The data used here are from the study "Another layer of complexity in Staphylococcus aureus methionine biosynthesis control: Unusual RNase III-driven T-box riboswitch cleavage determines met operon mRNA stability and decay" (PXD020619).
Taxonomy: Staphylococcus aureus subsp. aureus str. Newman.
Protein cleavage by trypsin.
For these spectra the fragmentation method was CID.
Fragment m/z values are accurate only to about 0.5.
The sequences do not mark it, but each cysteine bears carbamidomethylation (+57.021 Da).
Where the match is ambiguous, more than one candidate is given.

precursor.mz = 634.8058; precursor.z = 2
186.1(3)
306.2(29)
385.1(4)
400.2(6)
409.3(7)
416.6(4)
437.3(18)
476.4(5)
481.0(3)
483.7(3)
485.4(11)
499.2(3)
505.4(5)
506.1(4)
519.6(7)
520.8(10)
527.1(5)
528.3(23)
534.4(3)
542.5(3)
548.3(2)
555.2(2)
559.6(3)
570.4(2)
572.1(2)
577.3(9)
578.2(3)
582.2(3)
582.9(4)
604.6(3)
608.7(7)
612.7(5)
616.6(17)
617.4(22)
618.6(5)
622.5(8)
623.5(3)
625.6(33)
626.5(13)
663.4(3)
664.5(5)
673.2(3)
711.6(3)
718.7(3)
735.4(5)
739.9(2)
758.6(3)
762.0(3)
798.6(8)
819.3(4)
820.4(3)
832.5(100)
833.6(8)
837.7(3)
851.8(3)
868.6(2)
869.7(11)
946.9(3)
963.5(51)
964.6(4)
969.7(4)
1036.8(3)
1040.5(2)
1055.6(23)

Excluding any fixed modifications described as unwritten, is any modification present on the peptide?
No reportable modification.

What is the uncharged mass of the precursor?
1267.597 Da, where the mass equals 2 times (m/z − 1.00728).

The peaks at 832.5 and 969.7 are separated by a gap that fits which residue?
The difference is 137.2, which corresponds to histidine (H), residue mass 137.1.

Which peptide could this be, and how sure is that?
DIAHPINSDMR
Certainty: 99%

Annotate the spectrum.
306.2 [y2], 409.3 [a4], 437.3 [b4], 485.4 [y8^2+], 520.8 [y9^2+], 534.4 [b5], 577.3 [y10^2+], 625.6 [p-H2O^2+], 735.4 [y6], 832.5 [y7], 833.6 [y7 13C], 963.5 [b9], 964.6 [b9 13C], 969.7 [y8], 1040.5 [y9]